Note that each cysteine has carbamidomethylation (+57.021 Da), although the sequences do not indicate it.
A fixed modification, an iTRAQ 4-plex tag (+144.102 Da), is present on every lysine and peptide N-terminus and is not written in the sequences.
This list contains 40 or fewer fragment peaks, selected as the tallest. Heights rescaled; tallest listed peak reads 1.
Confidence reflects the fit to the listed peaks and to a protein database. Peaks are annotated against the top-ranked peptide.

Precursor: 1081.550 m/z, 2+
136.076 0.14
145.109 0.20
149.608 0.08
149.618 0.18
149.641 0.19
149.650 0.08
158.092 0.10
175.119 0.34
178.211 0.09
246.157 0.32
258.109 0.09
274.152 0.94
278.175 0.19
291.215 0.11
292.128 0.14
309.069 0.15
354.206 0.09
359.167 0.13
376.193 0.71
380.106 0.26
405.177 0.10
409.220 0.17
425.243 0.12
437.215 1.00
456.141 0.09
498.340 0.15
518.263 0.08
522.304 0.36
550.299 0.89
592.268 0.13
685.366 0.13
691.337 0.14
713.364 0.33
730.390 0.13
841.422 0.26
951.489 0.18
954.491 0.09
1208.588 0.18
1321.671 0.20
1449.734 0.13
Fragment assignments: {"175.119": "y_1", "376.193": "y_3", "592.268": "y_5", "691.337": "y_6", "951.489": "y_8", "1208.588": "y_10", "1321.671": "y_11", "1449.734": "y_12", "274.152": "b_1", "437.215": "b_2", "550.299": "b_3", "713.364": "b_4", "841.422": "b_5", "158.092": "y_1-NH3", "359.167": "y_3-NH3", "246.157": "a_1", "409.220": "a_2", "522.304": "a_3", "685.366": "a_4", "258.109": "internal-QE", "292.128": "internal-YQ", "405.177": "internal-QEF", "518.263": "internal-LQEF", "136.076": "imm. Y", "145.109": "tag ion"}
Proposed peptide: EYLYQLQEFLVTDNSR (prob. 0.99)
Modified residues: only the fixed ones; Chemical formula: C95[13C]3H148N23[15N]O31; Cleavages seen: 11 of 15; Source protein: Serine/threonine-protein phosphatase 4 regulatory subunit 1 (Ppp4r1, Q8K2V1); Neutral mass: 2161.085 Da

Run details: Taxon: Mus musculus. Sample conditions: material: sperm; itraq mix: Cmtm4 knockout and wild type. Digest: trypsin. The measurements were made on Q Exactive.